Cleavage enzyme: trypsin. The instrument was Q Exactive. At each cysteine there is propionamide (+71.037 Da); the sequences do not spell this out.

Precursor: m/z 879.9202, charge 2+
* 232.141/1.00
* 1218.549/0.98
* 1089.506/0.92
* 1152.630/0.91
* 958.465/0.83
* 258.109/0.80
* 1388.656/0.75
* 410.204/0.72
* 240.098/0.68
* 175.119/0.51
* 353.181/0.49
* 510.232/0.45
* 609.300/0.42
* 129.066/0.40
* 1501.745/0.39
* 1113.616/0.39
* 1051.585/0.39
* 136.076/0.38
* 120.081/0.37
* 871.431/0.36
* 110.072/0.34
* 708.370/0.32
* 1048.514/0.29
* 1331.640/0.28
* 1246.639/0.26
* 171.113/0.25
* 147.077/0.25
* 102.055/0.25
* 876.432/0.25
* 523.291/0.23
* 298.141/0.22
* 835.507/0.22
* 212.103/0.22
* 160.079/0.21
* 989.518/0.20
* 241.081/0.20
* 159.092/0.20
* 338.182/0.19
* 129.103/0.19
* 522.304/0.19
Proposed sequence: EQLGLEMSYVVYDGR - confident, 99%
Modified residues: none
Precursor mass error: -2.0 ppm
Intensity explained: 66%
Precursor neutral mass: 1757.826 Da
Order not fixed by the main ion series: E1-Q2, Y12-D13
Fragment matches:
mz,ion
102.055,a1
136.076,Imm-Y
171.113,internal-LG
175.119,y1
232.141,y2
240.098,b2-H2O
241.081,b2-NH3
258.109,b2
353.181,b3-H2O
410.204,b4-H2O
510.232,y4
523.291,b5-H2O
609.300,y5
708.370,y6
871.431,y7
958.465,y8
1089.506,y9
1218.549,y10
1331.640,y11
1388.656,y12
1501.745,y13